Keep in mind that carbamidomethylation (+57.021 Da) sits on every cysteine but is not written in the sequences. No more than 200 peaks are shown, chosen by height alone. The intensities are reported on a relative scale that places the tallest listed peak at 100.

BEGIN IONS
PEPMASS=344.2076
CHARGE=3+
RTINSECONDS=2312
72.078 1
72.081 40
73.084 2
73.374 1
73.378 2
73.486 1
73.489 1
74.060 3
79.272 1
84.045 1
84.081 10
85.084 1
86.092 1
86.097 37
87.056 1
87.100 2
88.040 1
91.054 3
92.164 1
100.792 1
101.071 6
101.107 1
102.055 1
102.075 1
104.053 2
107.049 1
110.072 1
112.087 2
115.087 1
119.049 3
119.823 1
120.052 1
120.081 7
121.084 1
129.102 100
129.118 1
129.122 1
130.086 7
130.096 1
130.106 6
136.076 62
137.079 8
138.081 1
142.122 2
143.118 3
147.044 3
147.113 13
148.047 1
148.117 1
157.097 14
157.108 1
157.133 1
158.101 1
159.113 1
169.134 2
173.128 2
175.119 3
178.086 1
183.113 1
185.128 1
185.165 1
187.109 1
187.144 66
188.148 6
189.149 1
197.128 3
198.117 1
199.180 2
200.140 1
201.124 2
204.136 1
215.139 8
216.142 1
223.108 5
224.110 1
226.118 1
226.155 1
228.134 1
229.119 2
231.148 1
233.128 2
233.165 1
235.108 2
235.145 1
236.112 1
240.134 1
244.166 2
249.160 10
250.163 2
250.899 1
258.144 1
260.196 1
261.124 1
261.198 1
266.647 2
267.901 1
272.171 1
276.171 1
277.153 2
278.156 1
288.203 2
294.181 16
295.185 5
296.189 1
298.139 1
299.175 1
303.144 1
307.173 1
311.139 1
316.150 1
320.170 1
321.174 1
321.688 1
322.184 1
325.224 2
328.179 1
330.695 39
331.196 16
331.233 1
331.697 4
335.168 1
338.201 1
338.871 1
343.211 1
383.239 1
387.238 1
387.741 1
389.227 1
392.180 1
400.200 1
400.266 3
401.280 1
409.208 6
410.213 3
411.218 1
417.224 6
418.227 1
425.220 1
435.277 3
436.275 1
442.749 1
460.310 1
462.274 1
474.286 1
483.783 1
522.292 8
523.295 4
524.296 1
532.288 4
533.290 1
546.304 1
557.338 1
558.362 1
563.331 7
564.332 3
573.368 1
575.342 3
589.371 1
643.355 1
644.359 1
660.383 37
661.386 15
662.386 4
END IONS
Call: GVTIPYRPK
Confidence: 99%
Mods: none | Monoisotopic mass: 1029.5971 Da | Intensity explained: 75% | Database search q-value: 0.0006 | Source protein: Poly(rC)-binding protein 2 (Pcbp2, Q61990) | Location: 173-181 | Order not fixed by the main ion series: G1-V2
Fragment matches: 129.102 = a2 | 187.144 = internal TI-CO | 136.076 = imm(Y) | 72.081 = imm(V) | 330.695 = y5²⁺ | 86.097 = imm(L/I) | 660.383 = y5 | 331.196 = y5²⁺ iso1 | 661.386 = y5 iso1 | 157.097 = b2 | 147.113 = y1 | 84.081 = imm(K-NH3) | 215.139 = internal TI | 137.079 = imm(Y) iso1 | 563.331 = y4 | 130.086 = y1-NH3 | 188.148 = internal TI-CO iso1 | 417.224 = internal PYR | 331.697 = y5²⁺ iso2 | 662.386 = y5 iso2 | 74.060 = y1²⁺ | 564.332 = y4 iso1 | 197.128 = internal TI-H2O | 400.266 = y3 | 201.124 = internal VT | 233.128 = internal PY-CO | 87.100 = imm(L/I) iso1 | 244.166 = y2 | 73.084 = imm(V) iso1 | 112.087 = imm(R-NH3) | 173.128 = internal VT-CO | 643.355 = y5-NH3 | 183.113 = internal VT-H2O | 258.144 = b3 | 322.184 = y5-NH3²⁺ | 338.201 = prec-H2O³⁺ | 320.170 = internal YR | 387.238 = y6²⁺ | 148.117 = y1 iso1 | 240.134 = b3-H2O | 101.107 = imm(K) | 546.304 = y4-NH3 | 216.142 = internal TI iso1 | 644.359 = y5-NH3 iso1 | 383.239 = y3-NH3 | 261.124 = internal PY | 418.227 = internal PYR iso1 | 189.149 = internal TI-CO iso2 | 85.084 = imm(K-NH3) iso1 | 226.155 = y2-H2O | 158.101 = b2 iso1 | 442.749 = b8²⁺ | 387.741 = y6²⁺ iso1 | 138.081 = imm(Y) iso2

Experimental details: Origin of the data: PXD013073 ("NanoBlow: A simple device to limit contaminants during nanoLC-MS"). Taxon: Mus musculus. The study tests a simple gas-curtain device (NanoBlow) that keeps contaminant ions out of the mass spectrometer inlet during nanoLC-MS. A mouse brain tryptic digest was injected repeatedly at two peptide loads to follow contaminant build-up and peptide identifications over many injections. Recorded for this sample: material: brain tryptic digest; dose: 100 ng peptide injected. The digestion used trypsin. Data were collected with HCD fragmentation on Q Exactive.